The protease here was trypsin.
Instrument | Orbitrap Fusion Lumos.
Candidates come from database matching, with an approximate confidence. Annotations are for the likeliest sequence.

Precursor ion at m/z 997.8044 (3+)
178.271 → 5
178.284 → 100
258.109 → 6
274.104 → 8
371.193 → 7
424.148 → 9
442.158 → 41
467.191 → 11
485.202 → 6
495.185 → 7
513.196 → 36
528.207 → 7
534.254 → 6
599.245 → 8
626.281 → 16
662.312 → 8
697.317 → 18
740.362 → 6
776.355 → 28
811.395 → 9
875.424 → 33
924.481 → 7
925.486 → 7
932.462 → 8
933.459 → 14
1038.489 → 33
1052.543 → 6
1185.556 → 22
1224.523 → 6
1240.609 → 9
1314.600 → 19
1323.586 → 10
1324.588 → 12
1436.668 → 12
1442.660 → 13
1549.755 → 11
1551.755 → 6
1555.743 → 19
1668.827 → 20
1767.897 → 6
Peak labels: 442.158 -> b5; 513.196 -> b6; 1038.489 -> y8; 875.424 -> y7; 776.355 -> y6; 1185.556 -> y9; 1668.827 -> y13; 1314.600 -> y10; 1555.743 -> y12; 697.317 -> b8; 626.281 -> b7; 1442.660 -> y11; 1324.588 -> b14 isotope; 1436.668 -> b15; 1549.755 -> b16; 1323.586 -> b14; 424.148 -> b5-H2O; 274.104 -> internal GTD; 662.312 -> y5; 495.185 -> b6-H2O; 371.193 -> internal LQE; 534.254 -> y4; 485.202 -> a6; 258.109 -> internal QE; 1224.523 -> b13; 1767.897 -> y14
Matches:
1) (-17.03)-QGTDGALAMAMGHVILQEFYVNQETER, near certain, 99%
Modifications: cyclisation to pyroglutamate on the N-terminus
Error: +0.4 ppm
Bonds covered: 15 of 26
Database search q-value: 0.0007
Precursor neutral mass: 2990.391 Da